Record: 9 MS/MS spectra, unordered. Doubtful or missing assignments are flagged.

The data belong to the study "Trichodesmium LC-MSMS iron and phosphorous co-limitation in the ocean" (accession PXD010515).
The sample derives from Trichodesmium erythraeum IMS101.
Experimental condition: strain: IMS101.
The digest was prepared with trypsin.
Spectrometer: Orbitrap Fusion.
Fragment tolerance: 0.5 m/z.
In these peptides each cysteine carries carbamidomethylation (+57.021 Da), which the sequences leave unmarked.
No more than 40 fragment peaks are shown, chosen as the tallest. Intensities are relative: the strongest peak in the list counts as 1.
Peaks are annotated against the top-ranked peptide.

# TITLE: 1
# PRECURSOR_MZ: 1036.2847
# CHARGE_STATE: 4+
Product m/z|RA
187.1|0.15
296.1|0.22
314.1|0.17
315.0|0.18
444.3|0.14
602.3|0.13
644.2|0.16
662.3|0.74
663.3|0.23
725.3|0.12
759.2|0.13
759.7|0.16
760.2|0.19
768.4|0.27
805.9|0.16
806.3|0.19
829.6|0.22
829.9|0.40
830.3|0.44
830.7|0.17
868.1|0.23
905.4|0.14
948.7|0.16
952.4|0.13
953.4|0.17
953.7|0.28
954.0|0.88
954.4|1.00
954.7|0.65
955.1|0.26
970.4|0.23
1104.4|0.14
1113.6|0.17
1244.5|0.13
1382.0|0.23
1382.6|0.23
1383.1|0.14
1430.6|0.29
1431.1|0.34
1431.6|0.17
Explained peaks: 187.1 a2 or y3^2, 444.3 y4, 725.3 b7-18, 952.4 b9-18 or b18-18^2, 954.0 y25^3, 970.4 b9, 1113.6 y10, 1244.5 y11, 1382.0 y24^2, 1430.6 y25^2
Candidate: TIGEQLTNIPSEPPSNQDVIRPWNNPMYAQGHLAILK (60%); alternatively something unlisted (40%)

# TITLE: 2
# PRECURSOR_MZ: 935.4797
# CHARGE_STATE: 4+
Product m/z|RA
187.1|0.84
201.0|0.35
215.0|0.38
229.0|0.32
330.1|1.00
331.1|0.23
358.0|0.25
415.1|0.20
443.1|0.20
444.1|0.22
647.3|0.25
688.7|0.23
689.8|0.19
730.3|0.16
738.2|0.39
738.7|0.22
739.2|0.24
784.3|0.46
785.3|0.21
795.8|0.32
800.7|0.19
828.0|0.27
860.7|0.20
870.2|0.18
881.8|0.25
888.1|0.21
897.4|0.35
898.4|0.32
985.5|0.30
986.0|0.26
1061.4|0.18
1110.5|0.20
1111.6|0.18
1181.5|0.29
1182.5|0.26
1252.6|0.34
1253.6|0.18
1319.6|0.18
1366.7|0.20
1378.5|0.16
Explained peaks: 187.1 a2, 215.0 b2, 330.1 b3, 415.1 a4, 443.1 b4, 647.3 y6, 784.3 y7, 785.3 y7 iso1, 897.4 y8, 1061.4 y19^2, 1110.5 y10, 1181.5 y11, 1182.5 y11 iso1, 1252.6 y12, 1253.6 y12 iso1, 1378.5 y25^2
Candidate: TLDIEVDPTTQGYNAHQYDVIIAANVLHATTNIK (90%)
PTMs: none
Calculated monoisotopic mass: 3737.8901 Da
Taxon: Trichodesmium erythraeum

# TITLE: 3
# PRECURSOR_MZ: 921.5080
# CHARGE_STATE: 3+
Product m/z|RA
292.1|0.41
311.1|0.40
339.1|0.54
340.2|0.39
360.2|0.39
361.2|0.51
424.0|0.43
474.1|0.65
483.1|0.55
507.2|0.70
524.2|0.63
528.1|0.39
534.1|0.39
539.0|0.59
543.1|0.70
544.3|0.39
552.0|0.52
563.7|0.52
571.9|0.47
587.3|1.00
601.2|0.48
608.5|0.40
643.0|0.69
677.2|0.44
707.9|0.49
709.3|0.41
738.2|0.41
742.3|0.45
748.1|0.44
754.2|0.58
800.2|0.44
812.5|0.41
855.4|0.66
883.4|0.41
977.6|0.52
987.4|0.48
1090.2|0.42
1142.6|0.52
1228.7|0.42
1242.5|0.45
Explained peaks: 361.2 y3, 474.1 y4, 587.3 y5, 812.5 y7, 883.4 b8, 1142.6 y10
Candidate: (pyro)-QTPLQANFGANVLALVNSEPQLLTLK (60%); alternatively something unlisted (40%)

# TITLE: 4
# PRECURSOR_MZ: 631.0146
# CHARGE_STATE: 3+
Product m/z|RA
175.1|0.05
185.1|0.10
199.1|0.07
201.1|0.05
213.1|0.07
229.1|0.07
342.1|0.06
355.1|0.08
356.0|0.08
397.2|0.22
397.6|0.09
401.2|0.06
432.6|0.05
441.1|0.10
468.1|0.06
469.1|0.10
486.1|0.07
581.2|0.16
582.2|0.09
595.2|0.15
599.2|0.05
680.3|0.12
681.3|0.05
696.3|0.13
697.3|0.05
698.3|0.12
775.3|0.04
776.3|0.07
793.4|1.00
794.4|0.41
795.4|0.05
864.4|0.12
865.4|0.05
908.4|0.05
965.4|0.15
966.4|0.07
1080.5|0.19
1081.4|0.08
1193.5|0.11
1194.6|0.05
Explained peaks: 175.1 y1, 201.1 y3^2, 355.1 b3-18, 356.0 b3-17, 397.2 y7^2, 401.2 y3, 432.6 y8^2, 468.1 b4-18, 469.1 b4-17, 486.1 b4, 581.2 b5-18, 595.2 y5, 599.2 b5, 680.3 b6-18, 696.3 y6, 697.3 y6 iso1, 698.3 b6, 775.3 y7-18, 776.3 y7-17, 793.4 y7, 794.4 y7 iso1, 864.4 y8, 865.4 y8 iso1, 908.4 b8-18, 965.4 y9, 966.4 y9 iso1, 1080.5 y10, 1081.4 y10 iso1, 1193.5 y11, 1194.6 y11 iso1
Candidate: QEDLIVLDTAPTGHLLR (99%)
PTMs: none
Calculated monoisotopic mass: 1890.0211 Da
Taxon: Trichodesmium erythraeum

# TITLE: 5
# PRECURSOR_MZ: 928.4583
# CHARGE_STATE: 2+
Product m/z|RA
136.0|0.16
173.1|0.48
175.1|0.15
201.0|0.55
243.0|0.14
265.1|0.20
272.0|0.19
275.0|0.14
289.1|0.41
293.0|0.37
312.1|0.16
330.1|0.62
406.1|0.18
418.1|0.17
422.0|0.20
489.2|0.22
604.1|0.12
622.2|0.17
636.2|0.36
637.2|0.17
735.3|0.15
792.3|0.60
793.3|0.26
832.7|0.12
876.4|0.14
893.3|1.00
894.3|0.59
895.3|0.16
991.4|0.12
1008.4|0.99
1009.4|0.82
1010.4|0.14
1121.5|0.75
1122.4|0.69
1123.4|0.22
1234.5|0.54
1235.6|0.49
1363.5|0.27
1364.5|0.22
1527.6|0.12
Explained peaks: 136.0 imm(Y), 173.1 a2, 175.1 y1, 201.0 b2, 272.0 y2-17, 289.1 y2, 312.1 b3-18, 330.1 b3, 418.1 y3, 489.2 y4, 604.1 b5-18, 622.2 b5, 636.2 y5, 637.2 y5 iso1, 735.3 b6 or y6, 792.3 y7, 793.3 y7 iso1, 893.3 y8, 894.3 y8 iso1, 991.4 y9-17, 1008.4 y9, 1121.5 y10, 1234.5 y11, 1235.6 y11 iso1, 1363.5 y12, 1364.5 y12 iso1
Candidate: SLEYELLDTGVFAENR (99%)
PTMs: none
Calculated monoisotopic mass: 1854.9000 Da
Taxon: Trichodesmium erythraeum

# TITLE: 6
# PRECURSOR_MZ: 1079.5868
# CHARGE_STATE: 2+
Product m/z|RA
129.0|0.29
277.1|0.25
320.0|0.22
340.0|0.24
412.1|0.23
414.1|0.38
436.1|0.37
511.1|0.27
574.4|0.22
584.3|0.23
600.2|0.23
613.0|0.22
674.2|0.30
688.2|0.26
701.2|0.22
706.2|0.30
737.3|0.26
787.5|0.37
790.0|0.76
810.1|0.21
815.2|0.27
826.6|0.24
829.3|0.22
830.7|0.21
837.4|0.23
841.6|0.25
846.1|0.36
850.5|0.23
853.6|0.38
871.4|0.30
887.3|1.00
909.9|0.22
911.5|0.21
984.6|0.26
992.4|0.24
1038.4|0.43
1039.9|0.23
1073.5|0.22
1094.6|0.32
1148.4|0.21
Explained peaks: 129.0 y1-18, 674.2 a6, 790.0 y7, 815.2 b7, 887.3 y8
Candidate: SKPIFELVDELPSDNITIK (60%); alternatively something unlisted (40%)

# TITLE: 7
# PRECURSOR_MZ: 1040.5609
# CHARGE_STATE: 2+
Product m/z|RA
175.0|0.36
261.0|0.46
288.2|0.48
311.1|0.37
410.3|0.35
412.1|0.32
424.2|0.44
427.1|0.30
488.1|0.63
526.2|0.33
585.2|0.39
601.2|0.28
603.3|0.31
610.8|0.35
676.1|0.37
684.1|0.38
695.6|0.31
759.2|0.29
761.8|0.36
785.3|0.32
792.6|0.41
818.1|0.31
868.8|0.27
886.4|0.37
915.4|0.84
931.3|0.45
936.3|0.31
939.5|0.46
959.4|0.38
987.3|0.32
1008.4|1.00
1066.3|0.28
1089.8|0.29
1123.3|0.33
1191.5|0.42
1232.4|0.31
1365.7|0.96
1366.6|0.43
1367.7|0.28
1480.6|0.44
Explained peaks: 175.0 y1, 261.0 b2, 288.2 y2, 488.1 b4, 601.2 b5, 939.5 y7, 1365.7 y11, 1366.6 y11 iso1
Candidate: M(ox)LNIINPTIDLFLYDLR (90%)
PTMs: oxidation on M1
Calculated monoisotopic mass: 2079.1074 Da
Taxon: Trichodesmium erythraeum

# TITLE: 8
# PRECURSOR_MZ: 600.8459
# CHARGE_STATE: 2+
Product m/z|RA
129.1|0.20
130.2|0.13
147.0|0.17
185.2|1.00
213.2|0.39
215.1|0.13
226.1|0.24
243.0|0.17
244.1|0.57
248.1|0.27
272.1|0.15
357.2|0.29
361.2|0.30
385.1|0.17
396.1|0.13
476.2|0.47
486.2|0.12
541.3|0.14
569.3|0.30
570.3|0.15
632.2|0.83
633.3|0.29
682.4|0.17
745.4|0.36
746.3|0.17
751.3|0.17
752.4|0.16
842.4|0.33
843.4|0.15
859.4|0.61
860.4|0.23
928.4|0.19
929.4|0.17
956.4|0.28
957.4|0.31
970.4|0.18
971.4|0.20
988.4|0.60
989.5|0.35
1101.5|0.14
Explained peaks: 129.1 y1-18, 147.0 y1, 185.2 a2, 213.2 b2, 248.1 y2, 361.2 y3, 476.2 y4, 541.3 a5, 569.3 b5, 632.2 y6, 633.3 y6 iso1, 745.4 y7, 746.3 y7 iso1, 842.4 y8-17, 843.4 y8-17 iso1, 859.4 y8, 860.4 y8 iso1, 970.4 y9-18, 971.4 y9-17, 988.4 y9, 989.5 y9 iso1, 1101.5 y10
Candidate: VLENLGVDLTK (99%)
PTMs: none
Calculated monoisotopic mass: 1199.6762 Da
Taxon: Trichodesmium erythraeum

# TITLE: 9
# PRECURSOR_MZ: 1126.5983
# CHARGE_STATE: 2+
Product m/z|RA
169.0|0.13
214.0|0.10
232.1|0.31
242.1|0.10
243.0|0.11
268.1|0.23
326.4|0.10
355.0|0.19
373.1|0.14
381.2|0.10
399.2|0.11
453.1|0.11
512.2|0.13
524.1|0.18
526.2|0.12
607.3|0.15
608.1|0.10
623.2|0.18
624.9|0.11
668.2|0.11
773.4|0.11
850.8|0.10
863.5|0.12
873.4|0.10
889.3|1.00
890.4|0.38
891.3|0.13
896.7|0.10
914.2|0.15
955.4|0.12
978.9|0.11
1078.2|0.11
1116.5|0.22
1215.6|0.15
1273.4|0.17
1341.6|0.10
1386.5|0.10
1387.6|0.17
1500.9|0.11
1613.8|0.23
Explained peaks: 214.0 y2-18 or a2, 232.1 y2, 242.1 b2, 355.0 b3-18, 373.1 b3, 453.1 b4-17, 524.1 b5-17, 607.3 y5, 623.2 b6-17, 889.3 y8, 890.4 y8 iso1, 1116.5 y10, 1215.6 y11, 1386.5 y13
Candidate: QLMPAVILNGVQVPANPYDGR (90%)
PTMs: none
Calculated monoisotopic mass: 2251.1783 Da
Taxon: Trichodesmium erythraeum